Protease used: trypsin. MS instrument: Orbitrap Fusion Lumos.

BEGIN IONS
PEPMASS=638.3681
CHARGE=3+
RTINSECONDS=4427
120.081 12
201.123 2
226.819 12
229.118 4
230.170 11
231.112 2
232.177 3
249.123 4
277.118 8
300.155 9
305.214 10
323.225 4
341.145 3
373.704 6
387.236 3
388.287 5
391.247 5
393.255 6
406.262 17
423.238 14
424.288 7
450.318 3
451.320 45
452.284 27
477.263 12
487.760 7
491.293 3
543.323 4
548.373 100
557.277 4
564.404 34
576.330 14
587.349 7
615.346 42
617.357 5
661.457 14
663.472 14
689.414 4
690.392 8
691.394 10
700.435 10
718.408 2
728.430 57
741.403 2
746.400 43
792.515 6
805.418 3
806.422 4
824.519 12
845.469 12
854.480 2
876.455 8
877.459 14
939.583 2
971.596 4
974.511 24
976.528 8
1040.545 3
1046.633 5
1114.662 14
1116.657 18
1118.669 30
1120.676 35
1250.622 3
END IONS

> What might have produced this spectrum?
(tmtpro)-TPGGEVEFEVIK(tmtpro) - 0.99

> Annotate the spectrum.
451.320 = y1+; 564.404 = y2+; 663.472 = y3+; 792.515 = y4+; 939.583 = y5+; 406.262 = b1+; 617.357 = b4+; 746.400 = b5+; 845.469 = b6+; 974.511 = b7+; 1250.622 = b9+; 718.408 = a5+; 341.145 = internal PGGE; 120.081 = immonium F; 305.214 = intact tag

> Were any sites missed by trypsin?
Zero.

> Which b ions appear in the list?
b1, b4, b5, b6, b7 and b9.

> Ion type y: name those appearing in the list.
y1, y2, y3, y4 and y5.